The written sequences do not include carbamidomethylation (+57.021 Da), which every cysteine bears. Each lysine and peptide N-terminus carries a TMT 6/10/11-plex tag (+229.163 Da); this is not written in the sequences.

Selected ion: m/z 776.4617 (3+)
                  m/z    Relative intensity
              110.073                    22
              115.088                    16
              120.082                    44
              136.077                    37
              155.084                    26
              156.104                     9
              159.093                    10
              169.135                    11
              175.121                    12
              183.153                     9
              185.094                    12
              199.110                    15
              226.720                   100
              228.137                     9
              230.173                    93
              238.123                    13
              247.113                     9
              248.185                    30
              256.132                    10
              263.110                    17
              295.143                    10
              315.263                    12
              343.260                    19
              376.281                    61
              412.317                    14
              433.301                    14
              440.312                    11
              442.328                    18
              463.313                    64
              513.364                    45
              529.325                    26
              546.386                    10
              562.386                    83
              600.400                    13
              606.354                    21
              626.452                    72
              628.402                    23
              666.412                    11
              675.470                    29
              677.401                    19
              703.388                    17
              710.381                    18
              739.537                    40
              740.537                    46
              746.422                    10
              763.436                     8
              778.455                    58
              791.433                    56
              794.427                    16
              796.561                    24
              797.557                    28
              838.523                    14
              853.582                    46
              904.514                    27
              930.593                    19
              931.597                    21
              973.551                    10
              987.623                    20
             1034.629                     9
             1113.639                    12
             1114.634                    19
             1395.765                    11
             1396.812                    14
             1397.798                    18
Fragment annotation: 376.281: y1, 463.313: y2, 562.386: y3, 675.470: y4, 930.593: y7, 987.623: y8, 343.260: b1, 442.328: b2, 513.364: b3, 626.452: b4, 739.537: b5, 796.561: b6, 853.582: b7, 1397.798: b12, 315.263: a1, 228.137: int(IGG), 238.123: int(PGT-H2O), 256.132: int(PGT), 230.173: tag ion, 931.597: y7 iso1
Peptide: IVALIGGPCTEGPGTIVSK - 99%
Theoretical neutral mass: 2326.3336 Da
Precursor mass error: +12.7 ppm
Cleavages seen: 13 of 18
Precursor neutral mass: 2326.363 Da

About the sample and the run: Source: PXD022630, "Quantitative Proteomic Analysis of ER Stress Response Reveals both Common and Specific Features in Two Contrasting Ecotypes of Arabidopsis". The biological material was derived from Arabidopsis thaliana. The sample: material: whole seedlings. Peptides were produced with trypsin as the protease. Fragmentation by HCD; spectra measured on Q Exactive.